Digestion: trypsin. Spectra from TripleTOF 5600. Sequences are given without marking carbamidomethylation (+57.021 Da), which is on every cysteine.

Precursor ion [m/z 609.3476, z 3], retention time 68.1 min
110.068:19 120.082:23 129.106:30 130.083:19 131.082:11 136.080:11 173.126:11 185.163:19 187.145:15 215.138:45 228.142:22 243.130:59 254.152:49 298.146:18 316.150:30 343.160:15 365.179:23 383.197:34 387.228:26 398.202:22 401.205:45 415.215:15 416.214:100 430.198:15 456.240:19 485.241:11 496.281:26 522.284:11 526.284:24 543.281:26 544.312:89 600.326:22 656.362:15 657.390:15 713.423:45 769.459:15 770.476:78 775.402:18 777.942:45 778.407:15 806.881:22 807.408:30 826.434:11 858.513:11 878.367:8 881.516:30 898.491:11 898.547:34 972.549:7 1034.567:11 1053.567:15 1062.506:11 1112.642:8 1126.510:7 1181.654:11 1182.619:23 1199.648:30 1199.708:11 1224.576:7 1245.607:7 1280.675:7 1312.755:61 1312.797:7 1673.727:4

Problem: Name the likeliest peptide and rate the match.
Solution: GTIEILSDVQLIKPGDK, near certain

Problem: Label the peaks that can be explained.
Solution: y4 (416.21), y5 (544.31), y7 (770.48), y12 (1312.76), b3-H2O (254.15), internal-TI (215.14), b4 (401.21), y14^2 (777.94), y13^2 (713.42), b4-H2O (383.20), y8 (898.55), internal-LSD (316.15), y8-NH3 (881.52), y11 (1199.65), b5-H2O (496.28), y11-NH3 (1182.62), y11^2 (600.33), y4-H2O (398.20), internal-TI-CO (187.15), y6 (657.39), internal-DVQ (343.16), a2 (131.08), y11-H2O (1181.65), y10 (1112.64)

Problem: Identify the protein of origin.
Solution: 60S acidic ribosomal protein P0 (LOC109081948, A0A9Q9Y3Y7), residues 150 to 166; it is shared, with other genes numbering 5.

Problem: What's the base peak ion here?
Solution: Peak m/z 416.214 -> y4: the last 4 residues (PGDK), charge 1+.

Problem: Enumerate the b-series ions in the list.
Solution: b4.